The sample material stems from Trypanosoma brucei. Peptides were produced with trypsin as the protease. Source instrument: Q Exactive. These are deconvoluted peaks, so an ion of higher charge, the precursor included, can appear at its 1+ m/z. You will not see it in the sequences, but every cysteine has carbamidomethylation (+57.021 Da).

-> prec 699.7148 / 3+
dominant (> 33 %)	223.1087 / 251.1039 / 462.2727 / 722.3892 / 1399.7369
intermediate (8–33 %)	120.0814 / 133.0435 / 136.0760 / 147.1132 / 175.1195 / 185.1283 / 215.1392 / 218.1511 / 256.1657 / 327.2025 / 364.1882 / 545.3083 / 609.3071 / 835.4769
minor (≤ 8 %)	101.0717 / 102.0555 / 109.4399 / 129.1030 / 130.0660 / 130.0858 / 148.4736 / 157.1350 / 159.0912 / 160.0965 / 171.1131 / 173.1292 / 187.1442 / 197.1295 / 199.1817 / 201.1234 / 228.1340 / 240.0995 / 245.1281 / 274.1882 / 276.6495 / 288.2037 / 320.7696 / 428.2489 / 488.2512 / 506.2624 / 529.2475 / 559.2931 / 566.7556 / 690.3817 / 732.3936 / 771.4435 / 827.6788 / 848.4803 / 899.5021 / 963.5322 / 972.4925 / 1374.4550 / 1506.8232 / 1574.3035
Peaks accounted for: 147.1132 [y1] | 218.1511 [y2] | 462.2727 [y4] | 609.3071 [y5] | 722.3892 [y6] | 835.4769 [y7] | 963.5322 [y8] | 251.1039 [b2] | 364.1882 [b3] | 506.2624 [b5] | 690.3817 [b7] | 129.1030 [y1-H2O] | 130.0858 [y1-NH3] | 201.1234 [y2-NH3] | 545.3083 [y5-CH4SO] | 488.2512 [b5-H2O] | 223.1087 [a2] | 157.1350 [IA-CO internal] | 185.1283 [IA internal] | 187.1442 [LT-CO internal] | 197.1295 [LT-H2O internal] | 215.1392 [LT internal] | 245.1281 [PF internal] | 256.1657 [IAA internal] | 327.2025 [AALA internal] | 101.0717 [Imm-Q] | 102.0555 [Imm-E] | 120.0814 [Imm-F] | 136.0760 [Imm-Y]
Top hit: SYIAALALTTEQLIM(+15.99)PFAK (99%)
Molecular formula: C97H157N21O28S; Monoisotopic mass: 2096.1228 Da; Mass error: -0.1 ppm; Bond coverage: 11 of 18; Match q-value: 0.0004; Protein: Fatty acyl CoA synthetase, putative (Tb10.70.4200, Q38BS1); Residues: 601-619; Species: Trypanosoma brucei; Measured neutral mass: 2096.123 Da; Order not shown by the fragments: S1-Y2, L6-A7, L8-E11, P16-F17